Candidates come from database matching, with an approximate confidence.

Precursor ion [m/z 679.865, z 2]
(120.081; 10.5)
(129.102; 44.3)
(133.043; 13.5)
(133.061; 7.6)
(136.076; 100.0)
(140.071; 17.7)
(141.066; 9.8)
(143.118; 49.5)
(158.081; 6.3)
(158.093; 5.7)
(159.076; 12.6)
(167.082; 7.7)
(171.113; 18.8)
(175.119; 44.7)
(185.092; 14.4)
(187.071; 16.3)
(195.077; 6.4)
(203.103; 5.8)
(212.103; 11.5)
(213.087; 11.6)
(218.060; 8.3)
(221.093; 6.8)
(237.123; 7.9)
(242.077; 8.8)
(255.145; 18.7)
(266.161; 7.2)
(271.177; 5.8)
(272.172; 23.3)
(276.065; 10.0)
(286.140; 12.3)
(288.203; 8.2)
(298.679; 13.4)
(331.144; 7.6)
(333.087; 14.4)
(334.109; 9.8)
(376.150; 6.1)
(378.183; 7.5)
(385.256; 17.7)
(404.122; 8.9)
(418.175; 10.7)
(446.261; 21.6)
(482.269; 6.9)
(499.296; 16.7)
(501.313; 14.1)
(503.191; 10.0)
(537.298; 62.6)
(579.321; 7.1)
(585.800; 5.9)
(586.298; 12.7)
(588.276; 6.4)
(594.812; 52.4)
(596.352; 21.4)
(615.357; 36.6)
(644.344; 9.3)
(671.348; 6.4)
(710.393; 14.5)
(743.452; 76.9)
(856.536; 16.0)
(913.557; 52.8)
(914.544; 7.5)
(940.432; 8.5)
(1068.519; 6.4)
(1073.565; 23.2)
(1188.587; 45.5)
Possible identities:
* AVDC[+57.0215]GIKNNVIR (prob. 0.99)
Mods: carbamidomethylation on C4
Elemental formula: C56H99N19O18S
Theoretical neutral mass: 1357.7136 Da
Protein match: Carbamoyl-phosphate synthase [ammonia], mitochondrial (CPS1, P31327)
Position in protein: 222-233
Protein's organism: Homo sapiens
Neutral mass: 1357.715 Da
Annotation:
- 133.043: imm. C(cam)
- 143.118: a2
- 158.093: y1-NH3
- 171.113: b2
- 175.119: y1
- 218.060: C[+57.0215]G internal
- 271.177: y2-NH3
- 276.065: DC[+57.0215] internal
- 286.140: b3
- 288.203: y2
- 331.144: C[+57.0215]GI internal
- 333.087: DC[+57.0215]G internal
- 501.313: y4
- 503.191: b5
- 537.298: y9^2+
- 585.800: y10-H2O^2+
- 586.298: y10-NH3^2+
- 594.812: y10^2+
- 615.357: y5
- 644.344: y11^2+
- 671.348: precursor-NH3^2+
- 743.452: y6
- 856.536: y7
- 913.557: y8

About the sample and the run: Source species: Homo sapiens. The sample: clinical group: histologically normal; time: fetal; material: liver; extract: basic reversed-phase peptide fractionation; method: basic reversed-phase fractionation, LTQ Orbitrap Elite; fraction: 16. Fragmented using HCD.